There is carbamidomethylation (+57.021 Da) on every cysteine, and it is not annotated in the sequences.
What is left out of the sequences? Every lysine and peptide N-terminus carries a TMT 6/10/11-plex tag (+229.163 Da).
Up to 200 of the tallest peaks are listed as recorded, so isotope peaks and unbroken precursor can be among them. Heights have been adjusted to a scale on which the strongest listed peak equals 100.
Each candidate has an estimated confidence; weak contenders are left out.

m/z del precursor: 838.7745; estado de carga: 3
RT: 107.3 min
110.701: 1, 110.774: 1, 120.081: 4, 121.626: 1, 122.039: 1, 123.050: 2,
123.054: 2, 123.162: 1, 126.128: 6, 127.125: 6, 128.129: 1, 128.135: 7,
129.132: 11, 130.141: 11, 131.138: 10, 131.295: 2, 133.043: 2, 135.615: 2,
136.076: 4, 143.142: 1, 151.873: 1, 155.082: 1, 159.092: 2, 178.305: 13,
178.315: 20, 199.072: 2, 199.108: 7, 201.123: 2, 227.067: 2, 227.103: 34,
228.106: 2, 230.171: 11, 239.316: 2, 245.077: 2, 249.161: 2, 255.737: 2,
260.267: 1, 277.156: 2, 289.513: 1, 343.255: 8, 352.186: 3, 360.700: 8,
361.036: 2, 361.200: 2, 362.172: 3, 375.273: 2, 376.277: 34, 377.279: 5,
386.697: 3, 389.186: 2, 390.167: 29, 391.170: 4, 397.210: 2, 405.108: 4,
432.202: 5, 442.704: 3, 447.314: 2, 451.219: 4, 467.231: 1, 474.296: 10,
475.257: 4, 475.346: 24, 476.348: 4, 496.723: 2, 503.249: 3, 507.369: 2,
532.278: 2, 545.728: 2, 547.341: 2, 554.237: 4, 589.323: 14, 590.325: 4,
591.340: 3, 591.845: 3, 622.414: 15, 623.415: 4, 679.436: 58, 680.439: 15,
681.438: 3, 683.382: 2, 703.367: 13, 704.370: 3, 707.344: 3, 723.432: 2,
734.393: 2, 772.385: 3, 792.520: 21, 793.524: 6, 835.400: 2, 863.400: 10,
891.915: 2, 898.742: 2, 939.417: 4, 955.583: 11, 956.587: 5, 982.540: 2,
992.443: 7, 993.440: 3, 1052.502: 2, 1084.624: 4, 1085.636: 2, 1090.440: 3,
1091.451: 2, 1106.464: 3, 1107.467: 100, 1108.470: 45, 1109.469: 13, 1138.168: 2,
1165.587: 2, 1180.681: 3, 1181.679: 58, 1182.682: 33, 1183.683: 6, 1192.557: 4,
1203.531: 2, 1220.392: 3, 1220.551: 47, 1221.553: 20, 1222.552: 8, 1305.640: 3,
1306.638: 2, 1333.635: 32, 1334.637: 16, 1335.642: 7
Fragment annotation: 120.081 is Imm-F; 126.128 is reporter ion; 127.125 is reporter ion; 128.129 is reporter ion; 128.135 is reporter ion; 129.132 is reporter ion; 130.141 is reporter ion; 131.138 is reporter ion; 133.043 is Imm-C(cam); 136.076 is Imm-Y; 199.108 is int(PE-CO); 227.067 is int(ED-H2O); 227.103 is int(PE); 228.106 is int(PE) iso1; 230.171 is whole tag; 245.077 is int(ED); 249.161 is int(YL-CO); 277.156 is int(YL); 343.255 is b1; 376.277 is y1; 377.279 is y1 iso1; 390.167 is int(PEY); 391.170 is int(PEY) iso1; 405.108 is int(CED); 474.296 is b2; 475.346 is y2; 476.348 is y2 iso1; 503.249 is int(IPEY); 589.323 is b3; 590.325 is b3 iso1; 591.340 is y8^2; 591.845 is y8^2 iso1; 622.414 is y3; 623.415 is y3 iso1; 679.436 is y4; 680.439 is y4 iso1; 681.438 is y4 iso2; 703.367 is b4; 704.370 is b4 iso1; 707.344 is int(PEYLGF); 792.520 is y5; 793.524 is y5 iso1; 835.400 is a5; 863.400 is b5; 955.583 is y6; 956.587 is y6 iso1; 992.443 is b6; 993.440 is b6 iso1; 1084.624 is y7; 1085.636 is y7 iso1; 1090.440 is b7-NH3; 1091.451 is b7-NH3 iso1; 1107.467 is b7; 1108.470 is b7 iso1; 1109.469 is b7 iso2; 1181.679 is y8; 1182.682 is y8 iso1; 1183.683 is y8 iso2; 1192.557 is a8; 1203.531 is b8-NH3; 1220.551 is b8; 1221.553 is b8 iso1; 1222.552 is b8 iso2; 1305.640 is a9; 1306.638 is a9 iso1; 1333.635 is b9; 1334.637 is b9 iso1; 1335.642 is b9 iso2
Assignment: IMDNCEDIIPEYLGFVK, near certain
Modified residues: only the fixed ones
Formula: C108[13C]8H182N22[15N]2O33S2
Calculated mass: 2513.2952 Da
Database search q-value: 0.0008
Neutral mass: 2513.302 Da
Residues whose order the peaks leave open: none

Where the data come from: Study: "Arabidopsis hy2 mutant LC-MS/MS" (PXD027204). This sample is of Arabidopsis thaliana origin. Recorded for this sample: strain: Col-4; material: seedlings; genotype: wild type; medium: half-strength Murashige and Skoog, 1% sucrose, agar; fraction: 5. Digested with trypsin. The instrument was Orbitrap Fusion Lumos, and the fragmentation method was HCD.